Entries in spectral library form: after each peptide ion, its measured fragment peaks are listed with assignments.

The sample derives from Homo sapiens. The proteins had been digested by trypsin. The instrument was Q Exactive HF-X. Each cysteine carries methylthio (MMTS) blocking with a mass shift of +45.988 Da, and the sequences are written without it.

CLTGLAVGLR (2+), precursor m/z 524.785
[1067.82,18%] | [788.48,30%]
[786.48,100%] "y(8)" | [685.43,33%] "y(7)"
[628.41,24%] "y(6)" | [592.28,21%]
[576.33,20%] | [536.55,17%]
[515.33,39%] "y(5)" | [444.29,32%] "y(4)"
[345.23,17%] "y(3)" | [302.79,20%]
[273.92,18%] | [261.16,36%]
[235.09,94%] "a(2)" | [233.16,38%]
[229.09,16%] | [227.45,66%]
[227.42,89%] | [227.39,26%]
[226.53,61%] | [226.48,48%]
[187.09,44%] | [175.12,24%] "y(1)"
[142.05,14%] | [121.26,14%]
[120.08,49%] | [104.91,13%]
Probability correct: 99%

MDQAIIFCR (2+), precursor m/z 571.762
[1029.51,25%] | [1012.50,24%]
[1011.46,32%] "y(8)" | [941.73,24%]
[896.44,32%] "y(7)" | [880.42,30%]
[768.39,62%] "y(6)" | [737.84,21%]
[698.35,37%] | [697.36,76%] "y(5)"
[639.74,21%] | [584.27,100%] "y(4)"
[530.78,19%] | [471.18,24%] "y(3)"
[446.17,33%] "b(4)" | [440.80,20%]
[200.96,21%] | [175.12,25%] "y(1)"
[159.51,19%] | [158.68,21%]
[142.37,20%] | [135.67,22%]
[122.49,25%] | [111.68,20%]
[104.05,46%] "immonium M" | [103.09,20%]
[101.07,26%] "immonium Q"
Probability correct: 99%

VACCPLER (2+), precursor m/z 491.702
[883.32,58%] "y(7)" | [877.60,24%]
[812.29,87%] "y(6)" | [724.29,30%]
[663.29,27%] "y(5)" | [514.30,48%] "y(4)"
[342.45,20%] | [277.11,30%]
[249.12,33%] | [175.12,62%] "y(1)"
[171.11,73%] "b(2)" | [154.76,22%]
[143.12,100%] "a(2)" | [120.08,24%]
Probability correct: 99%

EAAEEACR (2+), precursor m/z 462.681
[738.33,18%] | [724.28,28%] "y(6)"
[674.34,37%] | [653.24,40%] "y(5)"
[635.23,28%] "y(5)-H2O" | [524.20,71%] "y(4)"
[522.26,12%] | [506.19,18%] "y(4)-H2O"
[489.63,12%] | [458.26,19%]
[444.21,15%] | [395.15,48%] "y(3)"
[375.23,25%] | [364.12,17%]
[359.03,75%] | [341.02,52%]
[324.12,24%] "y(2)" | [310.18,12%]
[307.09,18%] "y(2)-NH3" | [300.12,15%]
[277.08,15%] | [262.14,46%]
[244.13,14%] | [243.13,54%]
[241.08,18%] | [240.10,18%]
[239.07,15%] | [234.15,32%]
[231.10,12%] | [226.66,87%]
[226.12,18%] | [221.10,17%]
[217.08,19%] | [216.14,20%]
[215.14,65%] | [204.13,20%]
[201.12,15%] | [201.09,54%] "b(2)"
[199.07,10%] | [197.13,14%]
[195.08,14%] | [186.09,24%]
[183.08,20%] "b(2)-H2O" | [175.12,60%] "y(1)"
[173.09,89%] "a(2)" | [169.06,16%]
[159.08,12%] | [158.09,100%] "y(1)-NH3"
[155.08,52%] | [152.06,34%]
[150.06,35%] | [149.04,27%]
[147.11,70%] | [141.07,41%]
[133.06,12%] | [130.09,34%]
[130.05,10%] | [129.10,87%]
[129.07,20%] | [115.09,13%]
[113.07,31%] | [112.05,86%]
[110.07,15%] | [102.06,64%] "a(1)"
Probability correct: 99%